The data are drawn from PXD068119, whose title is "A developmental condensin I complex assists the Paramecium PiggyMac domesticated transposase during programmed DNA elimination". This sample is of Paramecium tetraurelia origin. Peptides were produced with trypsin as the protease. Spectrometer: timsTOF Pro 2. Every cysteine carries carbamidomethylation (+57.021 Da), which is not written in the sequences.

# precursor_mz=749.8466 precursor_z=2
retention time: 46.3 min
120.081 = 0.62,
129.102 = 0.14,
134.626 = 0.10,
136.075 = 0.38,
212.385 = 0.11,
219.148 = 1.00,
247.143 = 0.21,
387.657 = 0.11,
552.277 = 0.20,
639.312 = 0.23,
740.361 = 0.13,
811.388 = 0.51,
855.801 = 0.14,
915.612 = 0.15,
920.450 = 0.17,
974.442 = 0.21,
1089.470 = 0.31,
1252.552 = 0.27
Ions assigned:
immonium F	120.081
y1-H2O	129.102
immonium Y	136.075
a2	219.148
b2	247.143
y4	552.277
y5	639.312
y6	740.361
y7	811.388
y8	974.442
y9	1089.470
y10	1252.552
Possible sequences:
  VFYDYATSYQNK | 99%
Elemental formula: C70H95N15O22
Intensity explained: 84%
Species: Paramecium tetraurelia
Precursor neutral mass: 1497.679 Da
Order taken from the database: V1-F2, Y9-K12